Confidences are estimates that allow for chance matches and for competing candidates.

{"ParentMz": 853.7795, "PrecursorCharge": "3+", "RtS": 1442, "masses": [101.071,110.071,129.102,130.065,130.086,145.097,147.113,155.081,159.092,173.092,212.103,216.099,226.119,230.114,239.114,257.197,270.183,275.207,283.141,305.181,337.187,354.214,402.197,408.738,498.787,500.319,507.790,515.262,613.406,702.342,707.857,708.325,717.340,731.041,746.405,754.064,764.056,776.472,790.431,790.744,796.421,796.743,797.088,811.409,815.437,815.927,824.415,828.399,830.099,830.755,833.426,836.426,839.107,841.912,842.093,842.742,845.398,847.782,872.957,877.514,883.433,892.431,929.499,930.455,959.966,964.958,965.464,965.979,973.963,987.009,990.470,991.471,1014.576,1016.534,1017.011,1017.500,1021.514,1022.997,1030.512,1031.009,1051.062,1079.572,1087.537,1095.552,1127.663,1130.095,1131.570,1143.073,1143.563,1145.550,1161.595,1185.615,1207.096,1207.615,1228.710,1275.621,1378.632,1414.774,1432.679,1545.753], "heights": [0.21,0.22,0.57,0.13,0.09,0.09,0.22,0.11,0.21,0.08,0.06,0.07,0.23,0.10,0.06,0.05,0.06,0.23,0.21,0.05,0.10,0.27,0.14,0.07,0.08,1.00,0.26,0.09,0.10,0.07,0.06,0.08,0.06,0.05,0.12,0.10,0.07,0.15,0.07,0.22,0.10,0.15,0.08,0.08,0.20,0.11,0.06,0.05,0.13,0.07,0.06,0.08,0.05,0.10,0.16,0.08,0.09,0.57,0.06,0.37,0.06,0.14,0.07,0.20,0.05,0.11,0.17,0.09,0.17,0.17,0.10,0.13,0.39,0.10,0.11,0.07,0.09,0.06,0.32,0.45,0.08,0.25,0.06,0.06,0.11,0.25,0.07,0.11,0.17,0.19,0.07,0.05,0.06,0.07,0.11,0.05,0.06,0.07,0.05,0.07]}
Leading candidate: ATQTGKDLDSQWTIHTYIPQKK (prob. 99%)
Backbone bonds with an ion: 20 of 21; Source protein: exo-alpha-sialidase (Amuc_1547, B2ULI1); Position in protein: 388-409; Neutral mass: 2558.317 Da; Order not shown by the fragments: P19-Q20
What each peak is: 101.07 is immonium Q, 110.07 is immonium H, 129.10 is y1-H2O, 130.09 is y1-NH3, 145.10 is a2, 147.11 is y1, 155.08 is b2-H2O, 159.09 is immonium W, 173.09 is b2, 212.10 is internal TQ-H2O, 216.10 is internal SQ, 226.12 is internal PQ, 230.11 is internal TQ, 239.11 is internal HT, 257.20 is y2-H2O, 275.21 is y2, 283.14 is b3-H2O, 354.21 is internal PQK, 402.20 is b4, 498.79 is y8-H2O(2+), 500.32 is y4, 507.79 is y8(2+), 515.26 is internal IHTY, 613.41 is y5, 702.34 is b7, 708.33 is b13-NH3(2+), 776.47 is y6, 796.42 is y20(3+), 815.44 is b8, 830.10 is y21(3+), 841.91 is b15(2+), 847.78 is prec-H2O(3+), 872.96 is y14(2+), 877.51 is y7, 883.43 is b16-H2O(2+), 892.43 is b16(2+), 929.50 is y15(2+), 930.46 is b9, 964.96 is b17-H2O(2+), 965.46 is b17-NH3(2+), 973.96 is b17(2+), 987.01 is y16(2+), 1014.58 is y8, 1017.50 is b10, 1021.51 is b18-H2O(2+), 1030.51 is b18(2+), 1031.01 is b18(2+) M+1, 1051.06 is y17(2+), 1079.57 is y18(2+), 1127.66 is y9, 1130.10 is y19(2+), 1143.07 is b20(2+), 1145.55 is b11, 1185.62 is y20-NH3(2+), 1207.10 is b21(2+), 1228.71 is y10, 1414.77 is y11, 1432.68 is b13, 1545.75 is b14

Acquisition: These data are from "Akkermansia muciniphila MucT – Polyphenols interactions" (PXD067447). Sample origin: Akkermansia muciniphila ATCC BAA-835. Cleavage enzyme: trypsin. The peptide ions were fragmented by HCD; the mass spectrometer was Orbitrap Exploris 480.